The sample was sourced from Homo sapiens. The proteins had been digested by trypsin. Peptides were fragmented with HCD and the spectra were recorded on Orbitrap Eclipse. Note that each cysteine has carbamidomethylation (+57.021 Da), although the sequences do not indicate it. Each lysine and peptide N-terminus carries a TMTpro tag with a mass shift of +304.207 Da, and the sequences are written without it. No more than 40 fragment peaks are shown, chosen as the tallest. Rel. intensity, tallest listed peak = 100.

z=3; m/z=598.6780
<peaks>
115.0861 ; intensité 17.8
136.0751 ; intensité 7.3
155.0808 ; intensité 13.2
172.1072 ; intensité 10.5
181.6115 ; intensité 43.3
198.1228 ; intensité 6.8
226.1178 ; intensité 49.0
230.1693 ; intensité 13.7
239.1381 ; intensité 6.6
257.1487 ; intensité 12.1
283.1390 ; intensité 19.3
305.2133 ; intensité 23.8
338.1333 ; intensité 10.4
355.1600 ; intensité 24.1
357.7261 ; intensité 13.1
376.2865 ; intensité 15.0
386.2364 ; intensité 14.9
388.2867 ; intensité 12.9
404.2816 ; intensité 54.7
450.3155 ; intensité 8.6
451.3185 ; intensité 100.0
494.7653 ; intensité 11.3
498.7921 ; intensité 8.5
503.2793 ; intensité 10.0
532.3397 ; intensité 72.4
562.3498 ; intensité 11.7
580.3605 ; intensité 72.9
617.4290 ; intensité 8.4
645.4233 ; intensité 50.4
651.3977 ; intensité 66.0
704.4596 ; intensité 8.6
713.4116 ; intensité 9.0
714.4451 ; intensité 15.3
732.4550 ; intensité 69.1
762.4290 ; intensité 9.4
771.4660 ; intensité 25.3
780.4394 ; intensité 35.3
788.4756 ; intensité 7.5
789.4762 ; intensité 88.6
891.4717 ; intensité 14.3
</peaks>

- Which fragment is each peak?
  y1 +K: 451.3185
y2 +E: 580.3605
y3 +A: 651.3977
y4 +E: 780.4394
y6(2+) +PQ: 503.2793
b1 +V: 404.2816
b2 +Q: 532.3397
b3 +L: 645.4233
b4 +S: 732.4550
b5 +G: 789.4762
y2-H2O: 562.3498
y4-H2O: 762.4290
y5-NH3: 891.4717
y6-NH3(2+): 494.7653
b4-H2O: 714.4451
b5-H2O: 771.4660
a1: 376.2865
a3: 617.4290
a4: 704.4596
int GP: 155.0808
int PQ-CO: 198.1228
int PQ: 226.1178
int GPQ: 283.1390
int PQE: 355.1600
cleaved tag: 305.2133

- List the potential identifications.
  {"VQLSGPQEAEK": 0.99}

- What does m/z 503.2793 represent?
  m/z 503.2793 is due to y6(2+), that is, the last 6 residues (PQEAEK), charge 2+.